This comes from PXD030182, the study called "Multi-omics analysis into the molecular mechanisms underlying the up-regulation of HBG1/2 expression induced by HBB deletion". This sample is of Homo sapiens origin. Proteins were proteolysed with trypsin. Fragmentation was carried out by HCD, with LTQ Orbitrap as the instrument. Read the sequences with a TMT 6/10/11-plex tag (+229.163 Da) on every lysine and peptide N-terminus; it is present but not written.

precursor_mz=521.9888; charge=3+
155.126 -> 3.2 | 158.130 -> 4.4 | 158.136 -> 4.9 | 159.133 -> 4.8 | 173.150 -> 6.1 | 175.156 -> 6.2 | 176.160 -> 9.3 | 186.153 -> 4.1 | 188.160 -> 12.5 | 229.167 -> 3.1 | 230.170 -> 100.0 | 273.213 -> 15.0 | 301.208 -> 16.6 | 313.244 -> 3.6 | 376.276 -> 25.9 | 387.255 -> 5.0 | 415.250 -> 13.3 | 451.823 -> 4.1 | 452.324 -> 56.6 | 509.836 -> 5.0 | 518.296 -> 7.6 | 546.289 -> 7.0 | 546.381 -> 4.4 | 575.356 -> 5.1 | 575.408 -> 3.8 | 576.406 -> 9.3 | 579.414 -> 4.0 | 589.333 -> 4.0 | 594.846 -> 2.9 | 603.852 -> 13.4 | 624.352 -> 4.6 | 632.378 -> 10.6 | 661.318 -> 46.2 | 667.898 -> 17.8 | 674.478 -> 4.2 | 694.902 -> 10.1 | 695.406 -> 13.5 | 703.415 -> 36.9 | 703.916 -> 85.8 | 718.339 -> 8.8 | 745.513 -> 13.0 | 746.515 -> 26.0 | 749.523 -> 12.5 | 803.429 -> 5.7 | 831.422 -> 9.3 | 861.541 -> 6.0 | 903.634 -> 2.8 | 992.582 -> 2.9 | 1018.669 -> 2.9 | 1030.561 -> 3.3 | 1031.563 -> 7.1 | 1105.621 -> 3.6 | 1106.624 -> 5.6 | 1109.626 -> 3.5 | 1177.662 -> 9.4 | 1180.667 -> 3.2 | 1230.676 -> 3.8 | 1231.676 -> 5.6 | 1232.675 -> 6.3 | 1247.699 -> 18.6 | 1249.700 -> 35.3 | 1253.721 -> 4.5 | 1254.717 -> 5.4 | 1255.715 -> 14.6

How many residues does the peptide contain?
A total of 8 residues.

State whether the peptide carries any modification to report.
No, none.

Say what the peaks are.
376.276 is y1 +K, 903.634 is y4 +GLK, 452.324 is y4++, 1018.669 is y5 +D, 509.836 is y5++, 575.356 is y6++ +M, 632.378 is y7++ +N, 301.208 is b1 +A, 415.250 is b2 +N, 546.289 is b3 +M, 661.318 is b4 +D, 718.339 is b5 +G, 831.422 is b6 +L, 594.846 is b7++ +K, 273.213 is a1, 387.255 is a2, 518.296 is a3, 803.429 is a6, 230.170 is intact tag

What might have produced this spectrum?
ANMDGLKK (near certain, 99%)

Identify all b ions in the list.
b1, b2, b3, b4, b5, b6 and b7.

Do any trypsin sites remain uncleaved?
Count: 1. Location: after K7.